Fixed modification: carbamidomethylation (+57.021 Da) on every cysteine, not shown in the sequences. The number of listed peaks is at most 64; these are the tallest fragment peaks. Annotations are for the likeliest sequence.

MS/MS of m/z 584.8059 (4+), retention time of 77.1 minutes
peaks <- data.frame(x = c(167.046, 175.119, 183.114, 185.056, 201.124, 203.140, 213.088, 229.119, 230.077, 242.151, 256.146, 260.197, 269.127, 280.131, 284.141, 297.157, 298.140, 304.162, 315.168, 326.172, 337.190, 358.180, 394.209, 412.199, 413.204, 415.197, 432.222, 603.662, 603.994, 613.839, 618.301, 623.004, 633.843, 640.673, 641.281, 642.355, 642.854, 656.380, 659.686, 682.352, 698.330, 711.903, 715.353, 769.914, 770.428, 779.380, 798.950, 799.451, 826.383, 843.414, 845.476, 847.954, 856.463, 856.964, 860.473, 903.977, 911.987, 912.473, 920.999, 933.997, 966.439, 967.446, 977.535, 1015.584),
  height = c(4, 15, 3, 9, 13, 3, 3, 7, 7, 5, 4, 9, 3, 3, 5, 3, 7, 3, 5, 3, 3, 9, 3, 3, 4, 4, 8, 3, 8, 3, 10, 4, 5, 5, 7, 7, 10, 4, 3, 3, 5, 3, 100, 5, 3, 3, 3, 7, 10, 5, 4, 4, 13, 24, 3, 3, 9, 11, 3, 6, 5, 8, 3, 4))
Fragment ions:
* 175.119 = y1
* 304.162 = y2
* 432.222 = y3
* 618.301 = y4
* 715.353 = y5
* 358.180 = y5^2+
* 843.414 = y6
* 415.197 = y3-17
* 698.330 = y5-17
* 826.383 = y6-17
* 413.204 = y6-18^2+
* 682.352 = b13-17^2+
* 412.199 = internal-QPW
Proposed peptides:
* GPN(+0.98)GLDLNKLKNDIQPWQER, 35%
* GPNGLDLNKLKN(+0.98)DIQPWQER, 25%
* GPNGLDLN(+0.98)KLKNDIQPWQER, 25%
Too few site-determining ions to place the modification firmly.
Taxon: Chlamydomonas reinhardtii
Neutral mass: 2335.194 Da

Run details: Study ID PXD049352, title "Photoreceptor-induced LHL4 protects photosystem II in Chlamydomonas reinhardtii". Taxon: Chlamydomonas reinhardtii. Digestion was done with trypsin. Instrument used: Orbitrap Exploris 480.